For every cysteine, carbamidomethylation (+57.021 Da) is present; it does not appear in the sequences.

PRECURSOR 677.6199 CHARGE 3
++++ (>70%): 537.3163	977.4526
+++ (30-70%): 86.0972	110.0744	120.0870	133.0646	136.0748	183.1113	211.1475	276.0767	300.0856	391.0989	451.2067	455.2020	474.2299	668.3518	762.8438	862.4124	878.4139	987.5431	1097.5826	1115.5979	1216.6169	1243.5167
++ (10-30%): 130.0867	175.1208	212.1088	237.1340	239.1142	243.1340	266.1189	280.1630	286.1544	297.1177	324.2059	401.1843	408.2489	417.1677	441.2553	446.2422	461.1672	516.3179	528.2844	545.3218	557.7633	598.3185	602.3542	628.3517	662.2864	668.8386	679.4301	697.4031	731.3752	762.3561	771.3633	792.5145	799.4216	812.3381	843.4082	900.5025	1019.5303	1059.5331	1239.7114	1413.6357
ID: DCDVQGLEHDMEEINAR
Match probability: 0.99
Lower-ranked matches: -
PTMs: only the fixed ones
Calculated mass: 2029.8470 Da
Precursor error: -4.5 ppm
Explained intensity: 25%
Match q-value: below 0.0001
Species: Homo sapiens
Residues the ladder does not order: D1-C2, G6-L7, E12-A16
Ion assignments:
mz,ion
86.0972,imm. L/I
110.0744,imm. H
175.1208,y1
391.0989,b3
557.7633,y9^2
731.3752,y6
762.3561,y13-18^2
762.8438,y13-17^2
771.3633,y13^2
862.4124,y7
878.4139,y15^2
977.4526,y8
1243.5167,y10
1413.6357,y12

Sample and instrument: Taxon: Homo sapiens. Digested with trypsin. Which instrument? TripleTOF 5600.